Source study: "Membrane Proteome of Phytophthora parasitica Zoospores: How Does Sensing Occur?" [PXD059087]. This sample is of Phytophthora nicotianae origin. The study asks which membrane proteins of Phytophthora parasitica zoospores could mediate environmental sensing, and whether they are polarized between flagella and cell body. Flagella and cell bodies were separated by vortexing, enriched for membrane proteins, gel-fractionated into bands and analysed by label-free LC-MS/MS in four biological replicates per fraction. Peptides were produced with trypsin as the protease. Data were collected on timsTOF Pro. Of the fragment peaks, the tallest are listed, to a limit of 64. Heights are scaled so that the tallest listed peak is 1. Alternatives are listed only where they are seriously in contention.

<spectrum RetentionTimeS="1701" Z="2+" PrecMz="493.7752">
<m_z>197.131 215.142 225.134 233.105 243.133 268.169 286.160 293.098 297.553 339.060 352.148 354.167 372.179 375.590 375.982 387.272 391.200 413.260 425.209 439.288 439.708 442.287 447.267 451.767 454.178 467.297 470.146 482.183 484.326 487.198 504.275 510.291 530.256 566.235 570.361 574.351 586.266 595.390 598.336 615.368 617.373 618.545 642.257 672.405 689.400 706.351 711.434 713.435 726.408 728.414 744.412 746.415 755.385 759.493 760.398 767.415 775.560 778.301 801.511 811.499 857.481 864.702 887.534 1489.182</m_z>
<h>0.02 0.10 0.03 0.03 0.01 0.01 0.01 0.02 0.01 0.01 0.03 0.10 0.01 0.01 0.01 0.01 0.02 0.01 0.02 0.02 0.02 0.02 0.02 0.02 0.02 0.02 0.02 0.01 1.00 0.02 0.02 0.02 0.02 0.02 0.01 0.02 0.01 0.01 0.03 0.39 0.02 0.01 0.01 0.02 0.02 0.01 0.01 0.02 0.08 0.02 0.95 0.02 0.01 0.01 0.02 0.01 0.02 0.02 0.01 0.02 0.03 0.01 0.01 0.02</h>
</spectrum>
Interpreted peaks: internal PV (197.131), a2 (215.142), b2 (243.133), b3-H2O (354.167), b3 (372.179), y3 (387.272), y4-NH3 (467.297), y4 (484.326), y5-NH3 (598.336), y5 (615.368), y6-H2O (726.408), y6 (744.412), y7 (857.481)
Peptide matches: {"ELEMPVIR": "99%"}
Calculated monoisotopic mass: 985.5267 Da
Error: +9.3 ppm
Explained intensity: 77%
Bond coverage: 5 of 7
Residues whose order the peaks leave open: V6-R8